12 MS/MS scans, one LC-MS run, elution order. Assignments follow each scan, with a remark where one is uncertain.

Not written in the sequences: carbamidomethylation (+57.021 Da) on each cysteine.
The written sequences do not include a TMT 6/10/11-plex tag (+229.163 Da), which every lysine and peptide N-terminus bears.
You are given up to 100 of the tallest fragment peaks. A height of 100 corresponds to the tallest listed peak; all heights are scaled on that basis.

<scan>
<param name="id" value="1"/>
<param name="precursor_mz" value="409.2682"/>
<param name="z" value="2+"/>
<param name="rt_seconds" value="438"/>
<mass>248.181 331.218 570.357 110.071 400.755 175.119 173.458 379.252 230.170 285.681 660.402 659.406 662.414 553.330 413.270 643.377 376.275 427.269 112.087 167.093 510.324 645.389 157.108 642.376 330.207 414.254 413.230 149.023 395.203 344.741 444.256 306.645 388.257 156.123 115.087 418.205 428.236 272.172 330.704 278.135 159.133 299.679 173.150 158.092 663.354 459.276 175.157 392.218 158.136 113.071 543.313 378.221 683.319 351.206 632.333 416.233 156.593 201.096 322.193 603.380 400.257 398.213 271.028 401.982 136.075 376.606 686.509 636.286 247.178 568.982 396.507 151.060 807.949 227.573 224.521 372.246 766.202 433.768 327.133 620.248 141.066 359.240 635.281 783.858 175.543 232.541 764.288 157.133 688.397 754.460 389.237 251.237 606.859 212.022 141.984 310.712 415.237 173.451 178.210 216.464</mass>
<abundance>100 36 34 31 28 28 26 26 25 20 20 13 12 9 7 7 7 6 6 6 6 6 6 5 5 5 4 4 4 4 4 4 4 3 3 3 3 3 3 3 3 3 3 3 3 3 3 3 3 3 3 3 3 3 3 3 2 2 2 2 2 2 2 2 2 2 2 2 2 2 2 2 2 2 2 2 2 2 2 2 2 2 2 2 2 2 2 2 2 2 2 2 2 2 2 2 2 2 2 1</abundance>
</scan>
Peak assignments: no ion series assigned
ID: none found

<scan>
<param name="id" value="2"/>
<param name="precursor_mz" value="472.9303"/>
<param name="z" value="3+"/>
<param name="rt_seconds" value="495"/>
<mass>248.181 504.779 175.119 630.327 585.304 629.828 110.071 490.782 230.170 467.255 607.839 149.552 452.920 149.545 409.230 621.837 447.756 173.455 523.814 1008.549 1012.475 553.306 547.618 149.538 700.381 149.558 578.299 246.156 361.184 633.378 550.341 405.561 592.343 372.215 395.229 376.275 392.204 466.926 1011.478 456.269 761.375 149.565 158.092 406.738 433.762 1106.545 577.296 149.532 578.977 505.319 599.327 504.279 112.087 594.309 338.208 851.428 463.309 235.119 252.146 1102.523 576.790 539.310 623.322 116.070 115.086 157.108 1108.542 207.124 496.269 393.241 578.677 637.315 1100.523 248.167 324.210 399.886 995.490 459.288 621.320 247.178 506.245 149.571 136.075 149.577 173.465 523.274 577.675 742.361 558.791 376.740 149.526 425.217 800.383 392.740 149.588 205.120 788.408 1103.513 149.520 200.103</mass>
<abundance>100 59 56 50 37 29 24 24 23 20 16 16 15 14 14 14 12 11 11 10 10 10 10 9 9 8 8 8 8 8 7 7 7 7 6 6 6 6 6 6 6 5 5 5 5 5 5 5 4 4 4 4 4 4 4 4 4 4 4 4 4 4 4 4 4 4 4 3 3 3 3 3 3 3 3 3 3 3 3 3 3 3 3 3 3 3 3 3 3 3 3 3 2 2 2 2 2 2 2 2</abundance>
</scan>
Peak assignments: no ion series assigned
ID: unidentified

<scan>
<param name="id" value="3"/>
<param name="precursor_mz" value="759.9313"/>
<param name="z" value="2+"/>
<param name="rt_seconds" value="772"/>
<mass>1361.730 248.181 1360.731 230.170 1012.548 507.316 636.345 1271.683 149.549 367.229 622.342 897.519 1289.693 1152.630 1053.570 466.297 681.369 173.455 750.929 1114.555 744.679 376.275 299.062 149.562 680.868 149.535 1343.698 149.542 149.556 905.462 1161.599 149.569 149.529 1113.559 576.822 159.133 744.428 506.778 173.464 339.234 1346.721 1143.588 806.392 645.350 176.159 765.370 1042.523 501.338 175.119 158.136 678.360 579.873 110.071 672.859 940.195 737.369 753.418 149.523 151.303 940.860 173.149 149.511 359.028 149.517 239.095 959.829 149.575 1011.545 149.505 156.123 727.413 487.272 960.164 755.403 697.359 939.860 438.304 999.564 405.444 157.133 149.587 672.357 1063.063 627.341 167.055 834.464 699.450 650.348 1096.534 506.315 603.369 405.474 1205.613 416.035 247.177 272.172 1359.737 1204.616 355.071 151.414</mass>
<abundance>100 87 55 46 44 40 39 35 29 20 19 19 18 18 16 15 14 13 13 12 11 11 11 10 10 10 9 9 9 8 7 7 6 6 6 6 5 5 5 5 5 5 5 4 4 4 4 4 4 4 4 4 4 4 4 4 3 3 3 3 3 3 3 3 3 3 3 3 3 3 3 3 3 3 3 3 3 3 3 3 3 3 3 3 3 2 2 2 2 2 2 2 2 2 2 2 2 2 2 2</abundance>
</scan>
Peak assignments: no ion series assigned
ID: no confident match

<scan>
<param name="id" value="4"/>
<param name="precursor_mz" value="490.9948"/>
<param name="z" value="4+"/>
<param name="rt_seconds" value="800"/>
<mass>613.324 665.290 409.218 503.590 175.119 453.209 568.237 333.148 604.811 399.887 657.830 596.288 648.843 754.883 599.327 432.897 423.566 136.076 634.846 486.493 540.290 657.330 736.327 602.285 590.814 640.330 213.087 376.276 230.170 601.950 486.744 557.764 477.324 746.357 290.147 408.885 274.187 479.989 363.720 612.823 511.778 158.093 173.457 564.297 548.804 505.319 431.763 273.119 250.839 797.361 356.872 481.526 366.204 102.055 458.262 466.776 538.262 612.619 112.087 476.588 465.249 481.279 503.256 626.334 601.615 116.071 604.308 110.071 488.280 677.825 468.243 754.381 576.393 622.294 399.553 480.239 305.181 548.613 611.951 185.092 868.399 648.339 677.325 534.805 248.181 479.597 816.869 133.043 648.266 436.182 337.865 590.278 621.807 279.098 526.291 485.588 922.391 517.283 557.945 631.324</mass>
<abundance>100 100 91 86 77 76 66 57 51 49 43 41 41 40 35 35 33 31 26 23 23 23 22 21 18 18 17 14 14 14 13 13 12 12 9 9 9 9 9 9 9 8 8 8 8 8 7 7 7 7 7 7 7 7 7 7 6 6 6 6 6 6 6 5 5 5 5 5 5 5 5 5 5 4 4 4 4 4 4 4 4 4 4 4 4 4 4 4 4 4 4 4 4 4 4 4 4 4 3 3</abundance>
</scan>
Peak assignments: no ion series assigned
ID: unidentified

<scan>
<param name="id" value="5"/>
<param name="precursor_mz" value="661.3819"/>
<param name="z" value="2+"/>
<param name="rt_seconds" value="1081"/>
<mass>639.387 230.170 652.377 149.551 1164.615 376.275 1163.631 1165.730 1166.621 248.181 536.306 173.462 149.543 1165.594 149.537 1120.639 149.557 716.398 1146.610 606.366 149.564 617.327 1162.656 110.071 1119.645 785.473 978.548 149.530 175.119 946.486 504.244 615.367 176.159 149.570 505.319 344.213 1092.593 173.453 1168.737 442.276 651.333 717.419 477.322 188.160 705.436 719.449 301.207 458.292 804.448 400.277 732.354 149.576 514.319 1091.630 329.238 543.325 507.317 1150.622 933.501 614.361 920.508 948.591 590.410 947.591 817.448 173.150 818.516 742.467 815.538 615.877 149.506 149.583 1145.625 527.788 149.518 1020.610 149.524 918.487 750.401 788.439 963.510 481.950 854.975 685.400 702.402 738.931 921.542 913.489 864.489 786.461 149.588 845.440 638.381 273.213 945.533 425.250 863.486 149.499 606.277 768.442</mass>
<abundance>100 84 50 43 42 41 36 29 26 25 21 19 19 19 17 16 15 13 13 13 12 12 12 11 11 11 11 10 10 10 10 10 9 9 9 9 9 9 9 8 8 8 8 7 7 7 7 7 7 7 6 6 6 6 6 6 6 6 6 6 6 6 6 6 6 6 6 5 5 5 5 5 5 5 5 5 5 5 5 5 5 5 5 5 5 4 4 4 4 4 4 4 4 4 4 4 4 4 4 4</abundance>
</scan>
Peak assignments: 230.170 = cleaved tag; 344.213 = b1; 376.275 = y1; 504.244 = b2; 505.319 = y2; 606.366 = y3; 617.327 = b3; 652.377 = p-H2O^2; 705.436 = y4; 716.398 = b4; 817.448 = b5; 818.516 = y5; 918.487 = a6; 946.486 = b6; 978.548 = y6
ID: NCLVTEK, moderate, 65%; alternatively NCVEITK, very weak, 10%; alternatively another sequence or form, very weak, 25%
Another sequence also explains some of the peaks.

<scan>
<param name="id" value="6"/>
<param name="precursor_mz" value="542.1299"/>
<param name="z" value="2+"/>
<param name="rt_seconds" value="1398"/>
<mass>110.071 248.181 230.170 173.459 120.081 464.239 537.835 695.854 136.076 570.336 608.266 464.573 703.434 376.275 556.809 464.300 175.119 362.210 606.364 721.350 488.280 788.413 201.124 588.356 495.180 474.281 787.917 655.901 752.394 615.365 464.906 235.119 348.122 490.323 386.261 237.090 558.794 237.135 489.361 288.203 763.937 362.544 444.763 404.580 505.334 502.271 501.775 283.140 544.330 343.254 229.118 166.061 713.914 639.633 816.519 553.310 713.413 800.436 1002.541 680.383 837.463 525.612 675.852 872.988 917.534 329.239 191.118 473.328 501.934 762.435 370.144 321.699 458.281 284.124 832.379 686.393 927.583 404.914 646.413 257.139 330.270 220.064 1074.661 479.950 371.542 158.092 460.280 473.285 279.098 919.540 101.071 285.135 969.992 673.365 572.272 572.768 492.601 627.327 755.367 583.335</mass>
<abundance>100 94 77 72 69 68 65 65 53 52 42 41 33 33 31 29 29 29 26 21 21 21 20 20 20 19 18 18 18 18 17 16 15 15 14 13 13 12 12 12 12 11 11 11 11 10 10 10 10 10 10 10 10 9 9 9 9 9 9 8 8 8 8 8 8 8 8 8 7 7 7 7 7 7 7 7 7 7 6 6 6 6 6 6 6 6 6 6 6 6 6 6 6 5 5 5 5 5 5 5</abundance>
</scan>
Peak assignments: no ion series assigned
ID: unassigned

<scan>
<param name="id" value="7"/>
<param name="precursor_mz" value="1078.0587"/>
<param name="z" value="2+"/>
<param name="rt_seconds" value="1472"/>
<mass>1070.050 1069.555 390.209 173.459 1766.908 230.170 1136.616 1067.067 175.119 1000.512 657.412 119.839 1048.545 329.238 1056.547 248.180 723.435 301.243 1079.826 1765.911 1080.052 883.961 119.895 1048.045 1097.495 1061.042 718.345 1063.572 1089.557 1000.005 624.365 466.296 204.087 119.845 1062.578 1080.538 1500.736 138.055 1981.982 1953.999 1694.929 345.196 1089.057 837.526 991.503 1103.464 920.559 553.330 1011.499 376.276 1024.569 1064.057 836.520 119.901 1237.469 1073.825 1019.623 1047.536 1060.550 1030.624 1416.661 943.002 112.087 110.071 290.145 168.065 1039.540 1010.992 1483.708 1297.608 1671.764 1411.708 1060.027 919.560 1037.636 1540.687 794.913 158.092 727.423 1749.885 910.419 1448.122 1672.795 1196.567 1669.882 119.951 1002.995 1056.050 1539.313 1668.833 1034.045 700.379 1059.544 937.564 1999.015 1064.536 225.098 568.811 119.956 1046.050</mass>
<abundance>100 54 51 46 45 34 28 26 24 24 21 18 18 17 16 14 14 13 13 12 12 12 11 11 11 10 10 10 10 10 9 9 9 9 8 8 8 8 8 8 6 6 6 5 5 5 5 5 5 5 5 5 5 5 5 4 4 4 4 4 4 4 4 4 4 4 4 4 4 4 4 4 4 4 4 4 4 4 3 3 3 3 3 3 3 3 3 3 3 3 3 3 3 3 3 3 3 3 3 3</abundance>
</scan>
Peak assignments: no ion series assigned
ID: unidentified

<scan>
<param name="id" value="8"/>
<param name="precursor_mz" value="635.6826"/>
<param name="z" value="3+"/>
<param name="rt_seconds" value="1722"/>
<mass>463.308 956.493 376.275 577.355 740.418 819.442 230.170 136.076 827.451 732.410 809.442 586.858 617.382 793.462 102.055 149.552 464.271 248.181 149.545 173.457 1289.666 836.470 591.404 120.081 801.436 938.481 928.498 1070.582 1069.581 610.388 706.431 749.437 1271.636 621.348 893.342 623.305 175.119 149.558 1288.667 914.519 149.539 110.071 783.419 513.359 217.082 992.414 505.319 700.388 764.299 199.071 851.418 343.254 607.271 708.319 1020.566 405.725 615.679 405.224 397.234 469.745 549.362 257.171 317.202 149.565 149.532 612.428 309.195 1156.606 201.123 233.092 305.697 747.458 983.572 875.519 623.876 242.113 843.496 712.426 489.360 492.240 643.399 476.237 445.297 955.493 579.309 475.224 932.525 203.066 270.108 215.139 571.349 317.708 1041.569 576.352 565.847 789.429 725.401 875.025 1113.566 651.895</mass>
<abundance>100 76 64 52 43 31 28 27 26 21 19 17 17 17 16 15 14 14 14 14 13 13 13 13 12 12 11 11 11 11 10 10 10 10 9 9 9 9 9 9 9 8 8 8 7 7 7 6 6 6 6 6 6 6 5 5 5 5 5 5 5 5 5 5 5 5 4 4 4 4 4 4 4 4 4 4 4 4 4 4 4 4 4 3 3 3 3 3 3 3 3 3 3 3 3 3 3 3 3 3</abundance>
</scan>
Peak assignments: no ion series assigned
ID: no peptide assigned

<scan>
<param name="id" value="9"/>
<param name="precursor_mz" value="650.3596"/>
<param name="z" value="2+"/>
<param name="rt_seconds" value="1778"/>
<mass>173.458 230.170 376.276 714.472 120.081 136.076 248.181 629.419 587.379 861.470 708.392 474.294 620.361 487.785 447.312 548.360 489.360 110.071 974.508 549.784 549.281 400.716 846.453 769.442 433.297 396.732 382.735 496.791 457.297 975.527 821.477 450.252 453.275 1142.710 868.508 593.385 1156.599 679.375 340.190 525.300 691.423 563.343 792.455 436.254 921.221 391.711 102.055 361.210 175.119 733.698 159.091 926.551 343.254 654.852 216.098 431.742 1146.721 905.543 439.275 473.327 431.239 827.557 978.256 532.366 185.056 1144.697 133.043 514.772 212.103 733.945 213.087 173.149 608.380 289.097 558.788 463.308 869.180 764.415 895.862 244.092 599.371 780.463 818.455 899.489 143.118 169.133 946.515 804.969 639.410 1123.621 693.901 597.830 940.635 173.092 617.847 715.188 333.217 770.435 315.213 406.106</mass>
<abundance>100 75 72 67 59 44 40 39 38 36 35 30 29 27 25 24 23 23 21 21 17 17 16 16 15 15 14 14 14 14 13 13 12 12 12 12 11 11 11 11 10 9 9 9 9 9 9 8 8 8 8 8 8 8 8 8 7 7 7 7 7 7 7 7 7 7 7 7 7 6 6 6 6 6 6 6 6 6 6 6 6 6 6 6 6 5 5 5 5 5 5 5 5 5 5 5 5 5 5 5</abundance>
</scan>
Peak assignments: no ion series assigned
ID: unknown

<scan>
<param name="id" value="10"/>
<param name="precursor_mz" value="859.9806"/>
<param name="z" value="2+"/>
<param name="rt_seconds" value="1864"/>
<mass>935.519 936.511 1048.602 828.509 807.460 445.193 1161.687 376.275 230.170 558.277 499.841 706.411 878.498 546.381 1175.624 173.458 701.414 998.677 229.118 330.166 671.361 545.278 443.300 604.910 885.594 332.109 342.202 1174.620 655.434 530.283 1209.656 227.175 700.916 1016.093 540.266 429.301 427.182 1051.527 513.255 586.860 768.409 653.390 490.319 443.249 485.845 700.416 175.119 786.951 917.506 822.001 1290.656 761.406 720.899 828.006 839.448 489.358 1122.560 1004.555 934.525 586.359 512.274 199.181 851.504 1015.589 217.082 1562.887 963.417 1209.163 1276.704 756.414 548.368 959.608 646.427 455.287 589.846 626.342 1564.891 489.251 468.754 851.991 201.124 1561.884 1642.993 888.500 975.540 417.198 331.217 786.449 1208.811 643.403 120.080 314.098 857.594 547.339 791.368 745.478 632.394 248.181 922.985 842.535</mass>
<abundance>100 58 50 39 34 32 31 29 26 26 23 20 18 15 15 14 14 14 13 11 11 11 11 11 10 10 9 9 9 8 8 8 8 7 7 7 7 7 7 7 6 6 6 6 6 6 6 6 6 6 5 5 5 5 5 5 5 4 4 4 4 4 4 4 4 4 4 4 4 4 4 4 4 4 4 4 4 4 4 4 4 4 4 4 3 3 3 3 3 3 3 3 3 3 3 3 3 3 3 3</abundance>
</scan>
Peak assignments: no ion series assigned
ID: none found

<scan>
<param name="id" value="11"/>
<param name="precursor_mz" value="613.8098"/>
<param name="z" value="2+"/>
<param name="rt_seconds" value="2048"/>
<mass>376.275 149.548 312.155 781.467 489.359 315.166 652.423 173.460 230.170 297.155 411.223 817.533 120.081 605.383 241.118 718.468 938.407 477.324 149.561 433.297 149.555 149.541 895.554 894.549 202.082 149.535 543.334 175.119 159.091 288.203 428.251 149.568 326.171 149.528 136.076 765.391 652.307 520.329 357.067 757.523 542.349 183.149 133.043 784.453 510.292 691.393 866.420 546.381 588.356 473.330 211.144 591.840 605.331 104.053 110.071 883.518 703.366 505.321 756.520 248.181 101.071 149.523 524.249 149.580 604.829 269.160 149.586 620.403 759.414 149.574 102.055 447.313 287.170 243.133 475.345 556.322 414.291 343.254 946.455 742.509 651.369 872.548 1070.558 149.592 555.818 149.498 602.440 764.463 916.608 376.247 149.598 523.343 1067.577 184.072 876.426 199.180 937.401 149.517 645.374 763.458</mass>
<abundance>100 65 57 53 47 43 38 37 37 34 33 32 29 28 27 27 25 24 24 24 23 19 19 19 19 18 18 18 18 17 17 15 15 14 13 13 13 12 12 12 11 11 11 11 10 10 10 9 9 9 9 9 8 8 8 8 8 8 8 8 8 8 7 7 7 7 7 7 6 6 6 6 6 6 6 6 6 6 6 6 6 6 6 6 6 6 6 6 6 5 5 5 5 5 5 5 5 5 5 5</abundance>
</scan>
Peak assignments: no ion series assigned
ID: unknown

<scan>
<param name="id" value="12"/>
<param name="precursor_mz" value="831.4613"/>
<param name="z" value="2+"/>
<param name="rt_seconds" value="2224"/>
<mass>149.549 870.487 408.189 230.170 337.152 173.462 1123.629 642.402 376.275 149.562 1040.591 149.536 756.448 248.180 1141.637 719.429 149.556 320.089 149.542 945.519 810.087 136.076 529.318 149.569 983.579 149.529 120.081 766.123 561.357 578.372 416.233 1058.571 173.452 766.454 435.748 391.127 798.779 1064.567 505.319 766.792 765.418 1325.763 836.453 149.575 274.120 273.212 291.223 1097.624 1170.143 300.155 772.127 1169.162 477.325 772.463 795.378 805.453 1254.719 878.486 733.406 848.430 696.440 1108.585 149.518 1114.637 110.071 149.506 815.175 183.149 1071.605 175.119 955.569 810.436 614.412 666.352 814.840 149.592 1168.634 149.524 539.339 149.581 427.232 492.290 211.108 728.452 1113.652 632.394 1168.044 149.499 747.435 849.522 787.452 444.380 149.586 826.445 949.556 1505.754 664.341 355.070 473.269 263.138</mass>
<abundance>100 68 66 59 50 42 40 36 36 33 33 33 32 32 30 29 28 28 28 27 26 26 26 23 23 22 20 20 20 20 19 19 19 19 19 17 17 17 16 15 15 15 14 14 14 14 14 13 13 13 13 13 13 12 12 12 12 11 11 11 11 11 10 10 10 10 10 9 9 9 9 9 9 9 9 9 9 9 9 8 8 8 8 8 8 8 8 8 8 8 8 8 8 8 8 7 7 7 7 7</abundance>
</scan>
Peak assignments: no ion series assigned
ID: none found

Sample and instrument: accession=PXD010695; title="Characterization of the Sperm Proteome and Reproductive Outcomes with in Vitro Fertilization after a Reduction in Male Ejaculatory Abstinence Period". The analysed material came from Homo sapiens. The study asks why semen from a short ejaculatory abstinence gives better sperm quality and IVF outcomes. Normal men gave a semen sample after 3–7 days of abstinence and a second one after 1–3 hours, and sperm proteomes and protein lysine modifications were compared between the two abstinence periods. Sample details: material: sperm from semen; clinical group: normal. Protease for the digest: trypsin. Mass spectrometer: Orbitrap Fusion. Fragmentation method: HCD.